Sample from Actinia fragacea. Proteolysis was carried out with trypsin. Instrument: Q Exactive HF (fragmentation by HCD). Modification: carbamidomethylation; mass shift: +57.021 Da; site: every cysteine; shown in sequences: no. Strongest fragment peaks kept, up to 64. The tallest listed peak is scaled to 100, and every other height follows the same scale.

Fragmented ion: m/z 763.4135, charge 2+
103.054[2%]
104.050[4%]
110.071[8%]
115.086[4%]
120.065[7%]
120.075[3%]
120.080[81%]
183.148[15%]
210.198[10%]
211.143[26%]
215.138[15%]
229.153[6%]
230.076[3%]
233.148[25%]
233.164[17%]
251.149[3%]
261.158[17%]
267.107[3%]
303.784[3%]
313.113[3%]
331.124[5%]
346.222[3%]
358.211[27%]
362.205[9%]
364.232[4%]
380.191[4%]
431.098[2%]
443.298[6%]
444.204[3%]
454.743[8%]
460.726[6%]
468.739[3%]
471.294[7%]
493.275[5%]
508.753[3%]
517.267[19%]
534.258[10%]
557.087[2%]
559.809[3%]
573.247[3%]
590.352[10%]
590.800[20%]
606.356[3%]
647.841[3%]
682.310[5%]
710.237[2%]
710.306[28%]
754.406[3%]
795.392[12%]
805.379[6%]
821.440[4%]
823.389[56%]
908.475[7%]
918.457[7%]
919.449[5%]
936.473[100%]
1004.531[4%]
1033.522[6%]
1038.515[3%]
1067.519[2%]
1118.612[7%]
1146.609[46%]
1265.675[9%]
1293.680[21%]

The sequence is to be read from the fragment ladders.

Precursor m/z 763.4135, charge 2+, neutral mass 1524.812 Da.

The y series is read from the C-terminus and starts from water plus a proton (19.018):
y1 120.065: +101.047 = T
y2 233.148: +113.083 = L/I
y 590.352: +357.204 = residues not identified by this step
Last y -> MH+ (whole peptide): 935.47 = residues not identified by this step

b series | from N-terminus | start H+ (1.007):
b2 230.076: +229.069 = possibly D + N
b3 331.124: +101.048 = T
b4 444.204: +113.080 = L/I
b5 573.247: +129.043 = E
b6 710.306: +137.059 = H
b7 823.389: +113.083 = L/I
b8 936.473: +113.084 = L/I
b9 1033.522: +97.049 = P
b10 1146.609: +113.087 = L/I
b11 1293.680: +147.071 = F
Step from the last b ion to MH+ less water: 214.13 = possibly L/I + T

What the steps support is <229.069>TLEHLLPLFLT; they leave the rest open. L stands for leucine or isoleucine, which have the same mass.

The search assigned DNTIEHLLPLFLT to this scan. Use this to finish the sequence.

- DN: calculated 229.070, observed 229.069
The whole peptide comes to 1524.819 Da, against 1524.812 measured.

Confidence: 99%
Peak assignments: 110.071 is Imm-H | 120.065 is y1 | 120.080 is Imm-F | 183.148 is internal-LP-CO | 211.143 is internal-LP | 215.138 is y2-H2O | 230.076 is b2 | 233.148 is y2 | 233.164 is internal-LF-CO | 251.149 is internal-HL | 261.158 is internal-LF | 267.107 is internal-EH | 313.113 is b3-H2O | 331.124 is b3 | 358.211 is internal-PLF | 362.205 is y3-H2O | 364.232 is internal-HLL | 380.191 is internal-IEH | 444.204 is b4 | 468.739 is b8²⁺ | 471.294 is internal-LPLF | 493.275 is internal-IEHL | 508.753 is b9-NH3²⁺ | 517.267 is b9²⁺ | 573.247 is b5 | 590.352 is y5 | 682.310 is a6 | 710.306 is b6 | 754.406 is prec-H2O²⁺ | 795.392 is a7 | 805.379 is b7-H2O | 823.389 is b7 | 908.475 is a8 | 918.457 is b8-H2O | 919.449 is b8-NH3 | 936.473 is b8 | 1033.522 is b9 | 1118.612 is a10 | 1146.609 is b10 | 1265.675 is a11 | 1293.680 is b11